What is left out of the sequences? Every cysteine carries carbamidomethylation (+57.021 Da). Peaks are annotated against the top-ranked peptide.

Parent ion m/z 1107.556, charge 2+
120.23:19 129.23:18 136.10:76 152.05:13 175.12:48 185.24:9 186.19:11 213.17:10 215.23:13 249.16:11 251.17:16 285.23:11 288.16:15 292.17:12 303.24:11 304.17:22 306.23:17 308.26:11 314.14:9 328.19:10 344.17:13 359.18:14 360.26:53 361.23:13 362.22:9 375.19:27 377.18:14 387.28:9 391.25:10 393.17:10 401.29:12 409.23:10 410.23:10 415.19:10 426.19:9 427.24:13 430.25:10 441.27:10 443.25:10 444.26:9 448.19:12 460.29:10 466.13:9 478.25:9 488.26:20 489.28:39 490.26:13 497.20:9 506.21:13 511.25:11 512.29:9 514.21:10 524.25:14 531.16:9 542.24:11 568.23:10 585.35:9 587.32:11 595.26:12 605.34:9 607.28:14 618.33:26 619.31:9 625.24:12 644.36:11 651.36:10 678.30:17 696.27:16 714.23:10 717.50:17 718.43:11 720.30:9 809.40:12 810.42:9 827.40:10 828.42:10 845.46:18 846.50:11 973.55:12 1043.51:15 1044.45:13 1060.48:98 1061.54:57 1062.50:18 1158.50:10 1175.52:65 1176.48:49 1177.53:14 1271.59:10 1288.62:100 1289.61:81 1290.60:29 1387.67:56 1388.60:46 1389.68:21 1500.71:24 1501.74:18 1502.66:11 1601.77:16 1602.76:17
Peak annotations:
175.12,y1
303.24,y2
360.26,y3
489.28,y4
618.33,y5
717.50,y6
845.46,y7
973.55,y8
1060.48,y9
1175.52,y10
1288.62,y11
1387.67,y12
1500.71,y13
1601.77,y14
409.23,b4
466.13,b5
714.23,b7
827.40,b8
285.23,y2-H2O
1043.51,y9-NH3
1158.50,y10-NH3
1271.59,y11-NH3
304.17,b3-H2O
448.19,b5-H2O
595.26,b6-H2O
696.27,b7-H2O
809.40,b8-H2O
585.35,a6
136.10,Y immonium
361.23,y3 iso1
490.26,y4 iso1
619.31,y5 iso1
846.50,y7 iso1
1044.45,y9-NH3 iso1
1061.54,y9 iso1
1176.48,y10 iso1
1289.61,y11 iso1
1388.60,y12 iso1
1501.74,y13 iso1
1602.76,y14 iso1
Proposed peptide: ASYSGFTLVLDSQQVEEGKR (confidence 99%)
Mods: none
Elemental formula: C96H152N26O34
Calculated monoisotopic mass: 2213.0964 Da
Cleavages seen: 16 of 19
Source protein: Protein YjdN (yjdN, P16681)
Position in protein: 82-101
Organism: Escherichia coli
Order not fixed by the main ion series: A1-S4

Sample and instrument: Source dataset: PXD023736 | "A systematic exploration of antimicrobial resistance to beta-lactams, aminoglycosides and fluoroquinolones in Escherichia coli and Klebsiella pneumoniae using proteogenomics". The sample under study is from Escherichia coli. Sample conditions: material: cell pellet; medium: Mueller-Hinton II broth; time: overnight culture. For digestion, trypsin was used. Note that the data were acquired on Orbitrap Fusion Lumos with HCD fragmentation. The fragment scans are low resolution (about ±0.5 m/z).